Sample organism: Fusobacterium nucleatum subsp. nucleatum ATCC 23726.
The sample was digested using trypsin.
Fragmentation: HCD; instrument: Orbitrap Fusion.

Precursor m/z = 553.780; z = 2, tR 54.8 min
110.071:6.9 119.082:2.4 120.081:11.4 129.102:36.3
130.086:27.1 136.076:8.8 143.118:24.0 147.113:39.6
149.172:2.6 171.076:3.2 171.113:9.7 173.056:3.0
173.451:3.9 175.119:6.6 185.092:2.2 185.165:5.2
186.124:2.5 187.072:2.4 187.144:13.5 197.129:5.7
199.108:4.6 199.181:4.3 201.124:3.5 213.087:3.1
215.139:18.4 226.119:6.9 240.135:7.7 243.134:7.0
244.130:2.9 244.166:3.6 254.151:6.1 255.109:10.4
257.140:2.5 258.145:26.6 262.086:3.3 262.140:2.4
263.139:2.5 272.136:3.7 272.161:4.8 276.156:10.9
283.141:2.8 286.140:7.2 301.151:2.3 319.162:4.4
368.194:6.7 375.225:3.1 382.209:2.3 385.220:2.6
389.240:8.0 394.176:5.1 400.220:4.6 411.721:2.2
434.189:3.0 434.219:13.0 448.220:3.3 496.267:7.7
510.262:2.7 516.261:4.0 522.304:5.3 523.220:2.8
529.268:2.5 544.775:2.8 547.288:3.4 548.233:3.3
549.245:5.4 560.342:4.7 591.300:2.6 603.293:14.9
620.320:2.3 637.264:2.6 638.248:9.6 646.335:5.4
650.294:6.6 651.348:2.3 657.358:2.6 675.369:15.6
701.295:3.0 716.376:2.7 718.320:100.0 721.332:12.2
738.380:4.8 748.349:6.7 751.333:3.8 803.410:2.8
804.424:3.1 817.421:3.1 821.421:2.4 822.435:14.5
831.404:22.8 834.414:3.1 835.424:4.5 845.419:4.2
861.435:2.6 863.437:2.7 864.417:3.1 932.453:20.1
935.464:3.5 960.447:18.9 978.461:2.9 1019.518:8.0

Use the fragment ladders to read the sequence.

The precursor, m/z 553.780 with charge state 2+, has neutral mass 1105.545 Da.

y series read C-terminus first; origin at water plus a proton (19.018):
y1 147.113: +128.095 = K
y2 276.156: +129.043 = E
y3 389.240: +113.084 = L/I
y5 591.300: +202.060 = a gap, perhaps A + M, or D + S
y7 835.424: +244.124 = a gap, perhaps F + P, or L/I + M
Gap from the last y ion to MH+: 271.13 = a gap, perhaps D + R

Starting from a proton (1.007), the b series reads from the N-terminus:
b2 272.136: +271.129 = a gap, perhaps D + R
b3 385.220: +113.084 = L/I
b4 516.261: +131.041 = M
b5 603.293: +87.032 = S
b6 718.320: +115.027 = D
b7 831.404: +113.084 = L/I
b8 960.447: +129.043 = E
From the final b ion to the full peptide (MH+, water subtracted): 128.10 = K

Result: [271.129]LMSDLEK, incomplete where a mass is shown. Read L as L or I.

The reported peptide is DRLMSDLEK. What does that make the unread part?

DR weighs 271.128, for the gap of 271.129.
The whole peptide comes to 1105.544 Da, against 1105.545 measured.

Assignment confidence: 99%
Peak labels: [(718.32, "b6"), (147.11, "y1"), (129.10, "y1-H2O"), (130.09, "y1-NH3"), (258.15, "y2-H2O"), (831.40, "b7"), (932.45, "a8"), (960.45, "b8"), (215.14, "internal LE-CO"), (603.29, "b5"), (276.16, "y2"), (255.11, "b2-NH3"), (389.24, "y3"), (496.27, "y8++"), (243.13, "internal LE"), (368.19, "b3-NH3"), (835.42, "y7"), (516.26, "b4"), (272.14, "b2"), (817.42, "y7-H2O"), (701.30, "b6-NH3"), (803.41, "a7"), (544.78, "prec-H2O++"), (385.22, "b3"), (591.30, "y5")]